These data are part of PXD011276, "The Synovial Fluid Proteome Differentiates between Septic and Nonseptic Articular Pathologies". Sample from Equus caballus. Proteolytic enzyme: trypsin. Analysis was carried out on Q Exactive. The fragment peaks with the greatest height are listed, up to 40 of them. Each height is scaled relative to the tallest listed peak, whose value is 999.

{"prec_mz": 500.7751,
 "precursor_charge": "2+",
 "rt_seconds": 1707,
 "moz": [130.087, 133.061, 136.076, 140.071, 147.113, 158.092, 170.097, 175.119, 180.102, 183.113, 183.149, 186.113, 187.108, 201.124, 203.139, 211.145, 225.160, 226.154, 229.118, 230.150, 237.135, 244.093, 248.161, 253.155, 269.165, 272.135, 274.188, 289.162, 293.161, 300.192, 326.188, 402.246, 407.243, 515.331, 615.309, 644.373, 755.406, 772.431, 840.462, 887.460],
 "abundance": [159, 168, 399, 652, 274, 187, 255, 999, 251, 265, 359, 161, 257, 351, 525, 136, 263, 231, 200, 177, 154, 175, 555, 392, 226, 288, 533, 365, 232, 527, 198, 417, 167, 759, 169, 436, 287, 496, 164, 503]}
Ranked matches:
#1 IDQELINR (0.99)
PTMs: none | Elemental formula: C42H73N13O15 | Error: +0.7 ppm | Matched intensity: 40% | Bonds covered: 7 of 7 | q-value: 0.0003 | Protein: Tryptophan--tRNA ligase, cytoplasmic (WARS1, A0A9L0R368) | Location: 107-114 | Order taken from the database: none
Assigned peaks: 158.092 y1-NH3+; 175.119 y1+; 201.124 a2+; 229.118 b2+; 272.135 y2-NH3+; 289.162 y2+; 402.246 y3+; 515.331 y4+; 644.373 y5+; 755.406 y6-NH3+; 772.431 y6+; 887.460 y7+